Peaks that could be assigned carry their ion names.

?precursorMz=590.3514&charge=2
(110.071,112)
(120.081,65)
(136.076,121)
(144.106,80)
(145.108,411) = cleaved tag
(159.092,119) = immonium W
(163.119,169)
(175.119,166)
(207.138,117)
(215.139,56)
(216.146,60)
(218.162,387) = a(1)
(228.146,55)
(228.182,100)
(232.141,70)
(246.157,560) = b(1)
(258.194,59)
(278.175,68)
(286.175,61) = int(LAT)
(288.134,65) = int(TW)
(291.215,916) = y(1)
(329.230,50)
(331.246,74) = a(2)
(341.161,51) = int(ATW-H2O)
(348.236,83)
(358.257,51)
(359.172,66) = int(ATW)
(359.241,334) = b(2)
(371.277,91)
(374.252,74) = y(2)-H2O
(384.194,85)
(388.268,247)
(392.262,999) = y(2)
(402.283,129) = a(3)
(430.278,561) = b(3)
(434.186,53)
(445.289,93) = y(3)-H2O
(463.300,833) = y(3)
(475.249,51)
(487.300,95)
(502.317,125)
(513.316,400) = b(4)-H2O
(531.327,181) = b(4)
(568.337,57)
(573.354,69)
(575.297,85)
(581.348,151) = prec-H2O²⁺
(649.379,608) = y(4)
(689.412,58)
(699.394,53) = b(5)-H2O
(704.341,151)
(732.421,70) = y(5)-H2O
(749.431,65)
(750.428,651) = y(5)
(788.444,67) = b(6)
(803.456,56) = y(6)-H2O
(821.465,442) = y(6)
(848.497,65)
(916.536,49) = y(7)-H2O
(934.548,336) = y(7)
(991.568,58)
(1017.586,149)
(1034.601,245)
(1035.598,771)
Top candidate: [iTRAQ4plex]-TLATWATK[iTRAQ4plex] (near certain)
Precursor mass error: -1.7 ppm
Matched intensity: 69%
Backbone bonds with an ion: 7 of 7
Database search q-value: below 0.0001
Observed mass: 1178.688 Da

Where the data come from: The sample analysed here came from Mus musculus. enzyme=trypsin. Mass spectrometer: Q Exactive.